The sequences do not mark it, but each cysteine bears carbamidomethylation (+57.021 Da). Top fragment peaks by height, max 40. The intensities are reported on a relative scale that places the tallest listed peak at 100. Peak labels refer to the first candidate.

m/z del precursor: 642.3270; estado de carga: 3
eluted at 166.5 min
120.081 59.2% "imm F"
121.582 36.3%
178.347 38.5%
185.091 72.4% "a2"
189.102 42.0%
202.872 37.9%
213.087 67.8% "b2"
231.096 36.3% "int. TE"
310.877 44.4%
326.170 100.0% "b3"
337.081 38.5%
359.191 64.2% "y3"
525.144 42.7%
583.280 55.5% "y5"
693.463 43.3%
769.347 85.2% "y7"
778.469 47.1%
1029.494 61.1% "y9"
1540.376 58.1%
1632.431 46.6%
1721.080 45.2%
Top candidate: DPILGVTEAFLADSHPDK
How sure: strong, 90%
PTMs: none
Elemental formula: C86H133N21O29
Calculated mass: 1923.9578 Da
Backbone bonds with an ion: 6 of 17
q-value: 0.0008
From protein: Aspartate aminotransferase (LOC112290797, A9TG09)
Protein positions: 31-48
Precursor neutral mass: 1923.959 Da

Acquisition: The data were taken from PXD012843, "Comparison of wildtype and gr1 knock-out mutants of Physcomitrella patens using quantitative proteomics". Taxonomy: Physcomitrium patens. The sample: material: protonema; treatment: low light; mixed genotypes: wild type background (plastid roGFP2 sensor line) and gr1 knockout. The protease here was trypsin. Fragmentation by HCD; spectra measured on Q Exactive.